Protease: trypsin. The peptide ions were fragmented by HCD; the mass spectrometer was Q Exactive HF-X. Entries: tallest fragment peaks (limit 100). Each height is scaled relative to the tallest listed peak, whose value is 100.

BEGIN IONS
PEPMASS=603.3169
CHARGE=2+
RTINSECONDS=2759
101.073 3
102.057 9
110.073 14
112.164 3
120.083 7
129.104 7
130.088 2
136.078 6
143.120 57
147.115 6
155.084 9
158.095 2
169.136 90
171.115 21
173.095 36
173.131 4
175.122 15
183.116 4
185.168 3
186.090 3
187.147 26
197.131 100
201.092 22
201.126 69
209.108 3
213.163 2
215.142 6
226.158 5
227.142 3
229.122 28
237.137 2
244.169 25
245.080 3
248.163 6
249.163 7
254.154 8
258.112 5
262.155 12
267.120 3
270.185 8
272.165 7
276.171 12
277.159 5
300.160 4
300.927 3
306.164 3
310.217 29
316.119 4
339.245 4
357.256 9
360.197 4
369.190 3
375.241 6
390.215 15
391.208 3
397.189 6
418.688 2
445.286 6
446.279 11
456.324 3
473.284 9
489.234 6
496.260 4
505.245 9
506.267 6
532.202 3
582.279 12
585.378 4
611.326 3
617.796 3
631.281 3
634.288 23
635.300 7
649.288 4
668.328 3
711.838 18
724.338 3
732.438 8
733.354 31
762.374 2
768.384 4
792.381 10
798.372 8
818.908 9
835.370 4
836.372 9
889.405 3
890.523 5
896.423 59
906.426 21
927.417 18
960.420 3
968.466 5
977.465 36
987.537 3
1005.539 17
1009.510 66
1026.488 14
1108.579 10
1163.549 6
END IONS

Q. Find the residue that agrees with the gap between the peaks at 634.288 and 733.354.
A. The match is valine (V): gap 99.066, residue mass 99.068.

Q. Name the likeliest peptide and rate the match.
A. PVIYVEDTNR [firm]

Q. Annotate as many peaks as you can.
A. Imm-E = 102.057; Imm-Y = 136.078; y(1)-NH3 = 158.095; a(2) = 169.136; y(1) = 175.122; b(2) = 197.131; b(3) = 310.217; y(3) = 390.215; a(4) = 445.286; b(4) = 473.284; y(4) = 505.245; y(5) = 634.288; y(6) = 733.354; y(7) = 896.423; y(8) = 1009.510; y(9) = 1108.579

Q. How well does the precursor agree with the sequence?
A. Since the calculated m/z is 603.3117, the error works out to +8.7 ppm.

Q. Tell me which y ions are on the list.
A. y1, y3, y4, y5, y6, y7, y8 and y9.

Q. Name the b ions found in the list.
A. b2, b3 and b4.